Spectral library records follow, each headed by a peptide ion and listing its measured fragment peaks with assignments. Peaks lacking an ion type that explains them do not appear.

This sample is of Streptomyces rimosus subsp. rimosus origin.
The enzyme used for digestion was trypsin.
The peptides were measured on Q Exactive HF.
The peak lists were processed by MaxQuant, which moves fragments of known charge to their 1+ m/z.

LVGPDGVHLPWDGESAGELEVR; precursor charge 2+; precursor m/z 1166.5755
175.119: 7 y1
223.154: 2 HL-CO internal
243.133: 3 EL internal
251.149: 3 HL internal
274.187: 5 y2
294.155: 2 GVH internal
407.240: 3 GVHL internal
539.286: 2 b6
610.358: 2 a7
638.354: 2 b7
747.420: 5 a8
775.410: 20 b8
860.497: 11 a9
888.497: 28 b9
972.465: 3 y9-NH3
1046.512: 25 y10
1157.590: 4 precursor-H2O²⁺
1158.071: 7 precursor-NH3²⁺
1161.542: 5 y11
1286.662: 5 b12
1347.609: 2 y12
1426.655: 2 y13-H2O
1444.670: 100 y13
1472.713: 2 b14
1557.757: 16 y14
1694.818: 22 y15
1850.900: 7 y17
2120.007: 15 y20
Confidence in the match: fairly high